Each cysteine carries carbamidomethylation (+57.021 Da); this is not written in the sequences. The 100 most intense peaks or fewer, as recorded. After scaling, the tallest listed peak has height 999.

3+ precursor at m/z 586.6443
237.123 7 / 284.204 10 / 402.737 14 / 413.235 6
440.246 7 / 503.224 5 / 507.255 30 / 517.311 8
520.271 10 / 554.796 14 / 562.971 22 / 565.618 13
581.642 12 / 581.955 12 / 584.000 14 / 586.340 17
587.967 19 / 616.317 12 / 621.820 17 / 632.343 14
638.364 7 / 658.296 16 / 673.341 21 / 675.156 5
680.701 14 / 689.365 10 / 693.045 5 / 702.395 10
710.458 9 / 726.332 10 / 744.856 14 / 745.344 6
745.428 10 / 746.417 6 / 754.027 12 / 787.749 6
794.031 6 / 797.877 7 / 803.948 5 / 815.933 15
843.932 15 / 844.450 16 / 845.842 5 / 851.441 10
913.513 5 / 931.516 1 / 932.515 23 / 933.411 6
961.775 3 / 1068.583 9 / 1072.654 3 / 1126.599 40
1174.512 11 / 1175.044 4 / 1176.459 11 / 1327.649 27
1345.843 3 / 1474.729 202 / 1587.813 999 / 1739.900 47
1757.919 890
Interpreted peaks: 517.311 = y3 +QK(hib)R; 632.343 = y4 +D; 745.428 = y5 +L; 931.516 = y7 +SV; 1068.583 = y8 +H; 616.317 = y9²⁺ +Y; 673.341 = y10²⁺ +N; 1474.729 = y11 +E; 1587.813 = y12 +L; 843.932 = y13²⁺ +V; 413.235 = b4; 507.255 = b9²⁺; 1126.599 = b10 +L; 913.513 = y7-H2O; 1327.649 = y10-H2O; 554.796 = b10-H2O²⁺; 1757.919 = precursor
Proposed sequence: AVLENYHSVLDQK(hib)R (confidence 0.85) or none of these (confidence 0.15)
Modified residues: hydroxyisobutyrylation on K13; Bonds covered: 10 of 13; Protein: Beta-glucuronidase (Gusb, P12265); Location: 560-573; Protein's organism: Mus musculus; Observed mass: 1756.911 Da; Residues the ladder does not order: S8-V9, Q12-R14

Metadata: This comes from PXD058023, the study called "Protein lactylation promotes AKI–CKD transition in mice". Source organism: Mus musculus. Digestion was done with trypsin. The instrument used was timsTOF Pro. Peaks come from MaxQuant's processed lists, in which most multiply charged fragments are given as 1+.